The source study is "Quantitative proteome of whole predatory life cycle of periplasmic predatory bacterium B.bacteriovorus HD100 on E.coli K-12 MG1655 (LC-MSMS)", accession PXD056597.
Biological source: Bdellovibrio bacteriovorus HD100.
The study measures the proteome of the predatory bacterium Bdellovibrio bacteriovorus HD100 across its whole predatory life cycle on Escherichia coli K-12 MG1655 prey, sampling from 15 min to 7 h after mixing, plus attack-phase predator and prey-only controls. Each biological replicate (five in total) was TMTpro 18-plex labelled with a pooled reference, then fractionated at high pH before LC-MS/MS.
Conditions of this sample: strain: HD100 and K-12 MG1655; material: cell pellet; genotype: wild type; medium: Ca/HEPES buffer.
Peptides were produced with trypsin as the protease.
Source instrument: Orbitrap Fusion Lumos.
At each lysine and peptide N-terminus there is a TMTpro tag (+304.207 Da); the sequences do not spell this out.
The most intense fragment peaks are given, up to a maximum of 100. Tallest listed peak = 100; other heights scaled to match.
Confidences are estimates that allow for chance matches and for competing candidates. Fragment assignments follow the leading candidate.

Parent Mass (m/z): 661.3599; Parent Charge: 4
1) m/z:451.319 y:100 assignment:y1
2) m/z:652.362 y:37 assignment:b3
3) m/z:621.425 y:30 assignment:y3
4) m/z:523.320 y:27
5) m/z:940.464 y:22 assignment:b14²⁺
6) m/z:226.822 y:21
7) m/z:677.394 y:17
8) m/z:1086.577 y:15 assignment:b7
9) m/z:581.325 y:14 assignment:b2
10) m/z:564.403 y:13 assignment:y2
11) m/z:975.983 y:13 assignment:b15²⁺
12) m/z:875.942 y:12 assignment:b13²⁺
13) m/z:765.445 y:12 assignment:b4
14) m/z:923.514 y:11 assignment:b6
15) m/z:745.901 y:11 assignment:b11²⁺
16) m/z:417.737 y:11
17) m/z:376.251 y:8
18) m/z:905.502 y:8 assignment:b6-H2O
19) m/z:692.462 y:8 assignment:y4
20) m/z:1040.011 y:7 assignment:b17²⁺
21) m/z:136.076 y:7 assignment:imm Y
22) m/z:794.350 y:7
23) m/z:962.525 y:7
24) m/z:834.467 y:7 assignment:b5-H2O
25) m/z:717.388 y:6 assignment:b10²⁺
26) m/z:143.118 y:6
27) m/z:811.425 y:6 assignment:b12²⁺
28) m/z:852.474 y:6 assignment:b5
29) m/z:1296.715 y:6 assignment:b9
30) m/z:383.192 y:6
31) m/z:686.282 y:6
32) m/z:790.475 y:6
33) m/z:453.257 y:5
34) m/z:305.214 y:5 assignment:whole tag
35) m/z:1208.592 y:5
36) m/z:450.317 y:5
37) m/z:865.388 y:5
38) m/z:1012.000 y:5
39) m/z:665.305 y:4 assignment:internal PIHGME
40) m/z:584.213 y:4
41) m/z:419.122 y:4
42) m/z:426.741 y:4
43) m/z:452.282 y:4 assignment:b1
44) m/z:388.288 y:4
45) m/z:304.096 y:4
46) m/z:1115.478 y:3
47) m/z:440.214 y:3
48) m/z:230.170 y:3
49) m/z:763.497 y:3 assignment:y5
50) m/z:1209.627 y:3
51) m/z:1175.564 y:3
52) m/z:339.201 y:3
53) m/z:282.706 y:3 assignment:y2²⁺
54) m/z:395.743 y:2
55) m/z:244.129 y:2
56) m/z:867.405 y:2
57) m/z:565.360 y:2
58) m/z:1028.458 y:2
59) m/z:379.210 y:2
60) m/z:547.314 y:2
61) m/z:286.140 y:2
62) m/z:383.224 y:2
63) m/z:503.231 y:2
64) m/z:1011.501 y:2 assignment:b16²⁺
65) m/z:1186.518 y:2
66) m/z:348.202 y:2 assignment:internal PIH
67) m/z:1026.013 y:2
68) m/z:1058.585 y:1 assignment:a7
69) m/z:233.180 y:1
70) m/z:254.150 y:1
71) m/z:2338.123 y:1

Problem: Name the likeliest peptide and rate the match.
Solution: FEAISAYPIHGMEEAAGIK
Est. probability: 99%

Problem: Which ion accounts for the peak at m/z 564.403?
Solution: The ion y2 accounts for m/z 564.403: the last 2 residues (IK), charge 1+.

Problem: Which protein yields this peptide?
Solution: Iron ABC transporter (Bd1610, Q6MML7), residues 34 to 52.

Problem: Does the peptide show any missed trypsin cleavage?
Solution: No missed cleavages.